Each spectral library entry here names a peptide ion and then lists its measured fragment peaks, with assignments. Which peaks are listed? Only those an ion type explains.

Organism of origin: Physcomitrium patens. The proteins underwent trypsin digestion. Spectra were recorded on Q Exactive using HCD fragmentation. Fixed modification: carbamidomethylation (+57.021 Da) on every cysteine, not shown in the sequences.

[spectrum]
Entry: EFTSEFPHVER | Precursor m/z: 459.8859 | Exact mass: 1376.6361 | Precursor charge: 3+
mass=102.055, height=0.09 <a1>
mass=110.071, height=0.06 <imm H>
mass=120.081, height=1.00 <imm F>
mass=175.119, height=0.12 <y1>
mass=249.123, height=0.29 <a2>
mass=259.108, height=0.90 <b2-H2O>
mass=270.647, height=0.26 <y4^2+>
mass=286.154, height=0.06 <y2-H2O>
mass=319.174, height=0.48 <y5^2+>
mass=360.156, height=0.06 <b3-H2O>
mass=392.707, height=0.09 <y6^2+>
mass=403.228, height=0.16 <y3>
mass=448.223, height=0.17 <y7-H2O^2+>
mass=500.746, height=0.07 <y8^2+>
mass=540.289, height=0.12 <y4>
mass=637.342, height=0.58 <y5>
mass=784.412, height=0.09 <y6>
Confidence: 0.98

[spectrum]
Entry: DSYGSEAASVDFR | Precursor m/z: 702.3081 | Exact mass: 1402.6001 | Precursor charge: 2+
mass=136.076, height=1.00 <imm Y>
mass=175.118, height=0.09 <y1>
mass=322.188, height=0.41 <y2>
mass=510.744, height=0.09 <y10-H2O^2+>
mass=623.315, height=0.18 <y5>
mass=694.350, height=0.25 <y6>
mass=765.388, height=0.25 <y7>
mass=894.433, height=0.17 <y8>
mass=981.469, height=0.12 <y9>
mass=1038.488, height=0.38 <y10>
Confidence: 0.99